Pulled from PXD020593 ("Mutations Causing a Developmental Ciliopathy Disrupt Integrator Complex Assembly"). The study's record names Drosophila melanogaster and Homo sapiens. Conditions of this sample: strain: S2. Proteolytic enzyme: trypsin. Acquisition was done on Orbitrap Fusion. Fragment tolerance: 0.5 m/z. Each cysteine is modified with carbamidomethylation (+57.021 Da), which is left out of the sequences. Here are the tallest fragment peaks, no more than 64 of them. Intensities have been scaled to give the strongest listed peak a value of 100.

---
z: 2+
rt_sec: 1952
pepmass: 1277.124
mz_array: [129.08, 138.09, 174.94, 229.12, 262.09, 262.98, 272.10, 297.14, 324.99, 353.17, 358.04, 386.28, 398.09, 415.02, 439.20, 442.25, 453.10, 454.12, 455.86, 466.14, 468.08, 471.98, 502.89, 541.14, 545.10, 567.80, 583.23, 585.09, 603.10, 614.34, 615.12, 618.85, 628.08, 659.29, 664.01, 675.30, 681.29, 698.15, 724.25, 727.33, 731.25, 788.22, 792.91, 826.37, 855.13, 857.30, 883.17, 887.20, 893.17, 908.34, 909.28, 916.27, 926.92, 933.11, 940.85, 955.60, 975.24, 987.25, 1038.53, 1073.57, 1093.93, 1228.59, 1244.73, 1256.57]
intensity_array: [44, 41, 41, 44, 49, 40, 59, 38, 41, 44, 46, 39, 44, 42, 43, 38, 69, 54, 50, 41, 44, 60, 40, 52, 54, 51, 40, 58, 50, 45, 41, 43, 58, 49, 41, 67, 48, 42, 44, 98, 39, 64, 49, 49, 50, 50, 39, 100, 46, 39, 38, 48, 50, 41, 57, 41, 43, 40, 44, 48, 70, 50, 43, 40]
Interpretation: GVDLDQLLDMPNNQLVELM(+15.99)HSR, probability 0.70 / other, probability 0.30
What each peak is: 174.94 y1 | 262.09 y2 | 659.29 y5 | 788.22 y6 | 887.20 y7 | 727.33 y12^2 | 792.91 y13^2 | 272.10 b3 | 628.08 b6 | 129.08 a2